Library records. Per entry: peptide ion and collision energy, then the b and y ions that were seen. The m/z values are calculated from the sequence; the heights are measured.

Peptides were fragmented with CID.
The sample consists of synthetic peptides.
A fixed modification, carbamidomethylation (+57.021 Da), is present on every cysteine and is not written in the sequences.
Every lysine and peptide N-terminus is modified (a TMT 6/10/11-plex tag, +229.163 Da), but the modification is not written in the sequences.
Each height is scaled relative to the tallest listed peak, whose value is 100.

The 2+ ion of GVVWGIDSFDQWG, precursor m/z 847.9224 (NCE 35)
505.2041  100 (y4)
485.3285  67 (b3)
671.4078  67 (b4)
1433.7262  44 (b11)
386.2601  39 (b2)
728.4293  39 (b5)
1210.5164  33 (y10)
956.5403  22 (b7)
1190.6407  22 (b9)
652.2725  17 (y5)
841.5134  17 (b6)
1024.4370  17 (y9)
1043.5723  17 (b8)
262.1186  11 (y2)
739.3046  11 (y6)
967.4156  11 (y8)
1305.6677  11 (b10)
1309.5848  11 (y11)
287.1917  6 (b1)

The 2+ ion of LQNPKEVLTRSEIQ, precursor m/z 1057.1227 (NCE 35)
764.9484  100 (y11 2+)
585.3558  93 (b3)
945.5364  79 (y8)
819.5088  71 (b10 2+)
1039.6664  71 (b5)
1168.7090  71 (b6)
471.3128  57 (b2)
846.4680  43 (y7)
1528.8896  43 (y11)
733.3839  36 (y6)
821.9699  36 (y12 2+)
863.0248  36 (b11 2+)
343.2543  29 (b1)
1267.7775  29 (b7)
690.9344  21 (b8 2+)
1074.5790  21 (y9)
1380.8615  21 (b8)
632.3362  14 (y5)
634.3923  14 (b7 2+)
741.4583  14 (b9 2+)
1642.9325  14 (y12)
682.4086  7 (b4)

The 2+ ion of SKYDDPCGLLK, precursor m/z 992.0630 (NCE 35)
916.5488  100 (y6)
1067.5774  95 (b5)
952.5504  33 (b4)
1031.5757  18 (y7)
376.2757  6 (y1)
1607.8503  5 (b10)
489.3598  3 (y2)
659.4653  3 (y4)
804.4288  3 (b10 2+)
1494.7662  3 (b9)
674.4601  2 (b2)
747.8868  2 (b9 2+)
833.9656  2 (y10 2+)
837.5234  2 (b3)
1309.6660  2 (y9)
534.2923  1 (b5 2+)
1146.6027  1 (y8)

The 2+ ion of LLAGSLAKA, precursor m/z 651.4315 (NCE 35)
606.9077  100 (b8 2+)
846.5247  82 (y7)
959.6087  79 (y8)
775.4875  78 (y6)
456.3383  64 (b2)
343.2543  61 (b1)
527.3754  55 (b3)
518.3500  39 (y3)
447.3128  26 (y2)
784.5130  20 (b6)
855.5501  20 (b7)
584.3969  18 (b4)
671.4290  18 (b5)
718.4661  18 (y5)
631.4340  17 (y4)
316.2206  3 (y4 2+)